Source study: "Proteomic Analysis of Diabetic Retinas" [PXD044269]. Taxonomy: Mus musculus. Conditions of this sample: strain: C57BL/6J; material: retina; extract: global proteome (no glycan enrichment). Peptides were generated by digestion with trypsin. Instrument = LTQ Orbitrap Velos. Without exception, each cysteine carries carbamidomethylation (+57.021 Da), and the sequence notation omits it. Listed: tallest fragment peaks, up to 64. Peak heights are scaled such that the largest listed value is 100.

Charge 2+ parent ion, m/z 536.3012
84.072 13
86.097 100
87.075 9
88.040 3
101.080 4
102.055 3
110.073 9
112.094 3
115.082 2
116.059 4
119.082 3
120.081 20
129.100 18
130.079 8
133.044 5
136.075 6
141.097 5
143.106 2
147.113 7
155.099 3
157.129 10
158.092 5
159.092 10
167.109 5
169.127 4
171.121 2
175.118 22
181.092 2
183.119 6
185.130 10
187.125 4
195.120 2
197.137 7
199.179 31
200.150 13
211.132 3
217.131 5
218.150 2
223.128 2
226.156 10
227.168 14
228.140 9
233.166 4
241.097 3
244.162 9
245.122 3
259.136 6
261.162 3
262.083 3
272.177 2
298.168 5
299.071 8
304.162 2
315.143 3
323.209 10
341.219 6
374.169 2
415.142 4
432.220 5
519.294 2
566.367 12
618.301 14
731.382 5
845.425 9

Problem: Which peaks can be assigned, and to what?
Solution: y1 +R (175.118) | y2 +E (304.162) | y3 +Q (432.220) | y4 +W (618.301) | y5 +I (731.382) | y6 +N (845.425) | b3 +LLN (341.219) | y1-NH3 (158.092) | b3-H2O (323.209) | a2 (199.179) | int WQ (315.143) | L/I immonium (86.097) | E immonium (102.055) | W immonium (159.092)

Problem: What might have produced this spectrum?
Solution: LLNIWQER
Chance of being right: 99%